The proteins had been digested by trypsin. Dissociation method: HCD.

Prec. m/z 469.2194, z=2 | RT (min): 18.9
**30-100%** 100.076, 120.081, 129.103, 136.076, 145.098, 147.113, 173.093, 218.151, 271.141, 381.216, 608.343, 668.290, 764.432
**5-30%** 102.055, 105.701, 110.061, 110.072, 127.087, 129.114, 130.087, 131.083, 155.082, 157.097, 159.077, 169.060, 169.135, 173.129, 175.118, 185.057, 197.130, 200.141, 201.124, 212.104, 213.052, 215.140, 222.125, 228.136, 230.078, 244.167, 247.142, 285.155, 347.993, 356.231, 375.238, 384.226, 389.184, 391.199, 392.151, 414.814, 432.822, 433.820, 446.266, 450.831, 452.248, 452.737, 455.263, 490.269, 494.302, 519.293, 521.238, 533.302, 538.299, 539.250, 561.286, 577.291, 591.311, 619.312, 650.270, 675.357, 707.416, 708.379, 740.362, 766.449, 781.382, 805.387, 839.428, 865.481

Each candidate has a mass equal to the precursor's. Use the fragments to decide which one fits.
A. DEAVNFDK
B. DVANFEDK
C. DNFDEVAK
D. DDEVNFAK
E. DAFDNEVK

The answer is DNFDEVAK, option C.

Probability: 98%
Fragment matches: 102.055 [imm E], 120.081 [imm F], 129.103 [y1-H2O], 130.087 [y1-NH3], 147.113 [y1], 200.141 [y2-H2O], 201.124 [y2-NH3], 213.052 [b2-NH3], 218.151 [y2], 230.078 [b2], 446.266 [y4], 561.286 [y5]